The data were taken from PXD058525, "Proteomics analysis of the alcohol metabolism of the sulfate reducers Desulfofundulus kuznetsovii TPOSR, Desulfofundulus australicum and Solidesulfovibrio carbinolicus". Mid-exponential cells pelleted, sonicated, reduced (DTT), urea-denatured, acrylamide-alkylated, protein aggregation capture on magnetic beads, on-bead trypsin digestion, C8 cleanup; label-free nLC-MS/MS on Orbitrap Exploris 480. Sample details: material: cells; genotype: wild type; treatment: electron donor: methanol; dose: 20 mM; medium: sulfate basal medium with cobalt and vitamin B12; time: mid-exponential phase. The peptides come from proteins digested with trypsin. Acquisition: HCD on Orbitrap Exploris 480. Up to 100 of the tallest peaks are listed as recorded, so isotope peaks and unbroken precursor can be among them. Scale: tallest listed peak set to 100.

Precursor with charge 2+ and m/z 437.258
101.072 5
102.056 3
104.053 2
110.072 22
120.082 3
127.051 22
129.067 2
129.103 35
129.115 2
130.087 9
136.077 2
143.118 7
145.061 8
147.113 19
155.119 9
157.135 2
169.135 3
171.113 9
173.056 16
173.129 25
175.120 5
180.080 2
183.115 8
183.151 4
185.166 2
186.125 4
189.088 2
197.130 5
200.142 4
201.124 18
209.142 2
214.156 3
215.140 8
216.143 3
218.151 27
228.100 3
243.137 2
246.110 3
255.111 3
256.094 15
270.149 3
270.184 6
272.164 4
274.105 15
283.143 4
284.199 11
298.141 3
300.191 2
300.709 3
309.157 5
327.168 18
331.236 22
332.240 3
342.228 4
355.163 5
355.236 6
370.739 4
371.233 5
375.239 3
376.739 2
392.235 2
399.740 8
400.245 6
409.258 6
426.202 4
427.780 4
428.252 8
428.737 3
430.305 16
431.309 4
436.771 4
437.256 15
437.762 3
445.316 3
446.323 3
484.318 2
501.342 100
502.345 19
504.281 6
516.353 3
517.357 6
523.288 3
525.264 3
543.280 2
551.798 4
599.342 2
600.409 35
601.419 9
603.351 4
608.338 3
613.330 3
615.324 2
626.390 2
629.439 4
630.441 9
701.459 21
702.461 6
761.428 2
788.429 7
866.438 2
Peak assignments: 147.113 is y1 +K, 218.151 is y2 +A, 331.236 is y3 +I, 430.305 is y4 +V, 501.342 is y5 +A, 600.409 is y6 +V, 300.709 is y6^2, 701.459 is y7 +T, 173.056 is b2 +GD, 274.105 is b3 +T, 543.280 is b6 +VAV, 129.103 is y1-H2O, 130.087 is y1-NH3, 200.142 is y2-H2O, 201.124 is y2-NH3, 484.318 is y5-NH3, 342.228 is y7-H2O^2, 399.740 is y8-H2O^2, 256.094 is b3-H2O, 355.163 is b4-H2O, 426.202 is b5-H2O, 525.264 is b6-H2O, 145.061 is a2, 246.110 is a3, 428.252 is parent-H2O^2, 437.256 is parent^2, 143.118 is internal VA-CO, 171.113 is internal VA, 270.184 is internal VAV, 272.164 is internal TVA, 284.199 is internal AVI, 355.236 is internal AVIA, 371.233 is internal TVAV, 332.240 is y3 M+1, 400.245 is y8-H2O^2 M+1, 431.309 is y4 M+1, 437.762 is parent^2 M+1, 502.345 is y5 M+1, 702.461 is y7 M+1
Candidate: GDTVAVIAK
Confidence: 0.99
Next best: none
Mods: none | Molecular formula: C38H68N10O13 | Intensity explained: 63%